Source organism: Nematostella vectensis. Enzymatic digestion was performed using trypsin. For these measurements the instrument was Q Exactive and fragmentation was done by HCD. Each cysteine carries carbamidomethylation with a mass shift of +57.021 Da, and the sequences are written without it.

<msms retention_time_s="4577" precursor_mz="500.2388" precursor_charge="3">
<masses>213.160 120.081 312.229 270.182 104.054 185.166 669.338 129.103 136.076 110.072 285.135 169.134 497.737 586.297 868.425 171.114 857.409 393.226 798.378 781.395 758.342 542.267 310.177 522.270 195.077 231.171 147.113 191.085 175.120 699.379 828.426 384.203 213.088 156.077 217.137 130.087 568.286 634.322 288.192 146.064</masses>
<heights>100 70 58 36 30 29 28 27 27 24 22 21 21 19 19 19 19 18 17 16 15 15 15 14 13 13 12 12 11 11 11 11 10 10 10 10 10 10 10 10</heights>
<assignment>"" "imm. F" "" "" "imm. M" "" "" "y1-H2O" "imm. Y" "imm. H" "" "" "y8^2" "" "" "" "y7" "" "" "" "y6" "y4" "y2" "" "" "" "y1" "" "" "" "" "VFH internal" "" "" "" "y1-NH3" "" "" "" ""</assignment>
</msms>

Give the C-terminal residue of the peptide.
Residue: lysine (K).

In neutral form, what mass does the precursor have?
1497.695 Da; that is (m/z − 1.00728) times 3.

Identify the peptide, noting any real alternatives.
1. EEVFHVTDTMYK (prob. 0.99)

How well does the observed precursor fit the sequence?
+9.1 ppm, based on a calculated m/z of 500.2343.

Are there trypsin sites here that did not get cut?
Missed sites: 0.